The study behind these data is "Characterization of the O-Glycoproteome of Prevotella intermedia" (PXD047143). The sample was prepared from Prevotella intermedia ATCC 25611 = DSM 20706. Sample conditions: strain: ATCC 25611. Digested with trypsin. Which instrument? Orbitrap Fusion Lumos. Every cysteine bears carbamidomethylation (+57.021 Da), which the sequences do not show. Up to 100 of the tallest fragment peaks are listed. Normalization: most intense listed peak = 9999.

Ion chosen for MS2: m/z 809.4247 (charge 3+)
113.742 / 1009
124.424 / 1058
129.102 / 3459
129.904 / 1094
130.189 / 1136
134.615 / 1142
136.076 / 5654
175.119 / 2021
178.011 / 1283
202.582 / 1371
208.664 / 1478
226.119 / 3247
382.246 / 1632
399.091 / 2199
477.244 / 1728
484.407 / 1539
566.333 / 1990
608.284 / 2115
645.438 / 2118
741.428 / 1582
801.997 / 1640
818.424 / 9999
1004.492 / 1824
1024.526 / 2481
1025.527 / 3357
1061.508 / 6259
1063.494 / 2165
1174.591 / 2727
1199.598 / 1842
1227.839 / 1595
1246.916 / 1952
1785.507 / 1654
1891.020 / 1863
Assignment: APQLGVGDKLCLIGADPLMGSWK
P(correct): 90%
Chemical formula: C108H176N28O31S2
Monoisotopic mass: 2425.2498 Da
Explained intensity: 38%
Matched peaks: 129.10 [y1-H2O] | 477.24 [y4] | 566.33 [b6] | 608.28 [y5] | 818.42 [y7] | 1004.49 [y9] | 1061.51 [y10] | 1174.59 [y11]